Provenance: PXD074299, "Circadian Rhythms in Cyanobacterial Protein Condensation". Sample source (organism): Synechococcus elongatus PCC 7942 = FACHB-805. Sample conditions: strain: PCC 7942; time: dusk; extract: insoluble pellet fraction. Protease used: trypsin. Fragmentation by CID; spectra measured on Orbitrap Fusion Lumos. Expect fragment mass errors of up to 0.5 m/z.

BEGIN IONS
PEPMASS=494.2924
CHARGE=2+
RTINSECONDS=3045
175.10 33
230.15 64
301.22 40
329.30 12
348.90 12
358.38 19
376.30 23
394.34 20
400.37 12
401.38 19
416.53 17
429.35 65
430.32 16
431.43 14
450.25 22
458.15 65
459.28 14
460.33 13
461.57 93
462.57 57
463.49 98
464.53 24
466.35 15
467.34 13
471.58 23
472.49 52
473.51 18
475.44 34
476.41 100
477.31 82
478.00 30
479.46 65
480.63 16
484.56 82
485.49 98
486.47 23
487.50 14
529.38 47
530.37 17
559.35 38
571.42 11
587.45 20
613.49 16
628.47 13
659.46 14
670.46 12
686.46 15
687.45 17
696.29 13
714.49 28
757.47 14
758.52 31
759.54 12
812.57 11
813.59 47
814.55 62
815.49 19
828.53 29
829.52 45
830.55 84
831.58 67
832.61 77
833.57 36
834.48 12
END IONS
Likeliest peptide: [TMT6plex]-AQPSTVR
Confidence in the match: firm
Formula: C39[13C]4H75N12[15N]O13; Calculated monoisotopic mass: 986.5712 Da; Precursor mass error: -0.9 ppm; Matched intensity: 19%; Bond coverage: 5 of 6; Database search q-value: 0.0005; Neutral mass: 986.570 Da
Assignments:
mz,ion
175.10,y1
559.35,y5
687.45,y6
301.22,b1
429.35,b2
613.49,b4
714.49,b5
813.59,b6
401.38,a2
485.49,p-H2O²⁺
430.32,b2 isotope